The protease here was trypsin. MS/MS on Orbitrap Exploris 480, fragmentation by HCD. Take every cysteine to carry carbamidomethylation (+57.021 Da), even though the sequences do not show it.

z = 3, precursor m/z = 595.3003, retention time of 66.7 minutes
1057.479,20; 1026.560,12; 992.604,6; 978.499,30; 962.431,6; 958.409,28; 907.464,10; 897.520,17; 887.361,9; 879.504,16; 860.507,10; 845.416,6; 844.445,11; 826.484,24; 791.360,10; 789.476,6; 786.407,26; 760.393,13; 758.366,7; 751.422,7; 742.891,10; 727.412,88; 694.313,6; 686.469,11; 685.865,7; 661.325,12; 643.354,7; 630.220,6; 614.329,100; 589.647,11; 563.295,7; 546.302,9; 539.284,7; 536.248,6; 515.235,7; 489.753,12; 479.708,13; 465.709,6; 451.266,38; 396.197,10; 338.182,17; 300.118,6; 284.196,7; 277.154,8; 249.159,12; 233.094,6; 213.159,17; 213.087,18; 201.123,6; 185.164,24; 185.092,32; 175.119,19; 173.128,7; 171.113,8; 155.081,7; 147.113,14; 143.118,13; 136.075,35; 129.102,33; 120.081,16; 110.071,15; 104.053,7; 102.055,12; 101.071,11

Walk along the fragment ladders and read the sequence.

Precursor (3+) at m/z 595.3003: neutral mass 1782.879 Da.

y ladder as read from the C-terminus, with water plus a proton (19.018) as the base:
y1 175.119: +156.101 = R
y2 338.182: +163.063 = Y
y3 451.266: +113.084 = L/I
y4 614.329: +163.063 = Y
y5 727.412: +113.083 = L/I
y6 826.484: +99.072 = V
y7 897.520: +71.036 = A
y8 1026.560: +129.040 = E
Gap between the last y ion and the whole peptide (MH+): 757.33 = an unread stretch

b ions: N-terminus first, starting mass one proton (1.007):
b2 213.087: +212.080 = a gap that fits D + P (order open)
b3 300.118: +87.031 = S
b ion 958.409: +658.291 = an unread stretch
b ion 1057.479: +99.070 = V

From b 300.118, y 1026.560 and the neutral mass: 458.22 = an unread stretch

From these steps alone: [212.080 Da]S[458.22 Da]EAVLYLYR. Mass does not tell L from I, so L stands for either.

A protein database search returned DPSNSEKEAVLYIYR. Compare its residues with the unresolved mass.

212.080: DP, 212.080 by calculation
458.22: NSEK, 458.213 by calculation
Total: 1782.879 Da calculated, 1782.879 Da from the precursor.

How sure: secure
Peaks accounted for: y4 (614.329); y5 (727.412); y3 (451.266); imm Y (136.075); a2 (185.092); b9 (958.409); y13^2 (786.407); y6 (826.484); internal VL-CO (185.164); b10 (1057.479); y1 (175.119); b2 (213.087); internal VL (213.159); y7 (897.520); y2 (338.182); internal AV-CO (143.118); b9^2 (479.708); internal LY-CO (249.159); imm E (102.055); y8 (1026.560); y12^2 (742.891); internal LY (277.154); internal AV (171.113); y11^2 (685.865); internal AVL (284.196); b3 (300.118)